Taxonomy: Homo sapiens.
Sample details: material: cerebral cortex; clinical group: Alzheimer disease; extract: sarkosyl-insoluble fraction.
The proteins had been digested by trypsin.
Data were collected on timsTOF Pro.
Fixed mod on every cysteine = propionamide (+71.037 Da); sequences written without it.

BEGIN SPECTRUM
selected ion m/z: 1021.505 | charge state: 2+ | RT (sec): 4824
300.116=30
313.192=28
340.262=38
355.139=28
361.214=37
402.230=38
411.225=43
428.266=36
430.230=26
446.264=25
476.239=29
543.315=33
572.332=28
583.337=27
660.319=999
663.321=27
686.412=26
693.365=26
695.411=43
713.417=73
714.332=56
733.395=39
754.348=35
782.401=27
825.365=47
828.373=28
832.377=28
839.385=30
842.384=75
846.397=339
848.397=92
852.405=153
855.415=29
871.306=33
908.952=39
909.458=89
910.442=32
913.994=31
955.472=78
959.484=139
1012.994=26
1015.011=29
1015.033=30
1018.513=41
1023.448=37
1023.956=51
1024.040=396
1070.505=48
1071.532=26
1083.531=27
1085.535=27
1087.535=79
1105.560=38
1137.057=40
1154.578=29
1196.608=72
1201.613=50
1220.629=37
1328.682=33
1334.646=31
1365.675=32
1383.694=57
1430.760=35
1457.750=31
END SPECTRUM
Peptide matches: {"(+27.99)-VELSEQQLQLWPSDVDK": "75%", "VELS(+27.99)EQQLQLWPSDVDK": "10%"}
Protein match: 2',3'-cyclic-nucleotide 3'-phosphodiesterase (CNP, P09543)
Taxon: Homo sapiens
Observed mass: 2040.995 Da
Marked peaks (best match): y3 = 361.214 | y4 = 476.239 | y6 = 660.319 | y7 = 846.397 | y8 = 959.484 | y9 = 1087.535 | y11 = 1328.682 | b6 = 714.332 | b7 = 842.384 | b8 = 955.472 | b9 = 1083.531 | b10 = 1196.608 | y7-H2O = 828.373 | y9-NH3 = 1070.505 | b7-NH3 = 825.365 | b11-NH3 = 1365.675 | p-NH3++ = 1012.994